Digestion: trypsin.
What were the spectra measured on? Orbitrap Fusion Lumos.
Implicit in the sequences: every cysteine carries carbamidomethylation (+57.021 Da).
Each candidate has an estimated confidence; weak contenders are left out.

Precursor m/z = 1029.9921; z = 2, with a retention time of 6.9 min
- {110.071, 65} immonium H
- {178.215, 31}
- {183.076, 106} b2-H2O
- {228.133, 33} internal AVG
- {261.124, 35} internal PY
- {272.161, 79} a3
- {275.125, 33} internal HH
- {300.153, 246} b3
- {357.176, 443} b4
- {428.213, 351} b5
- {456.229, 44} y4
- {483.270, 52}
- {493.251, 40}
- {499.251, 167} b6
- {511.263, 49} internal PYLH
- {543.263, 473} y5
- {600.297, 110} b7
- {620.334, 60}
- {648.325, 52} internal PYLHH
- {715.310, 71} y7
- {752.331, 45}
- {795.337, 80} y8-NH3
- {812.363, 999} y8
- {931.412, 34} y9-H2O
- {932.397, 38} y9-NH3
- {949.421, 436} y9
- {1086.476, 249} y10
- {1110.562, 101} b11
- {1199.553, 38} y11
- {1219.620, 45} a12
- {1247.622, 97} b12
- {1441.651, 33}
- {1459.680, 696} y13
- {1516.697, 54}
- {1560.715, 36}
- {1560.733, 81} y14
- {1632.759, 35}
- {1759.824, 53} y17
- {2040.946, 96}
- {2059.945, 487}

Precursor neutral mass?
2057.970 Da = 2 × (m/z − 1.00728).

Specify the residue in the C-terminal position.
Arginine, R.

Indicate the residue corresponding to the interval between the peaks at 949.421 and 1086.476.
The gap comes to 137.055. The residue that fits is histidine (H), residue mass 137.059.

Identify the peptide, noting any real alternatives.
[Acetyl]-SAVGAATPYLHHPGDSHSGR
Est. probability: 0.99
Competing matches: -

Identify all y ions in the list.
y4, y5, y7, y8, y9, y10, y11, y13, y14 and y17.

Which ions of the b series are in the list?
b3, b4, b5, b6, b7, b11 and b12.

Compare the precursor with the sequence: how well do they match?
theoretical_mz=1029.9907; error=+1.4 ppm.

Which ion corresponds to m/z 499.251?
m/z 499.251, ion b6, the first 6 residues (SAVGAA), charge 1+.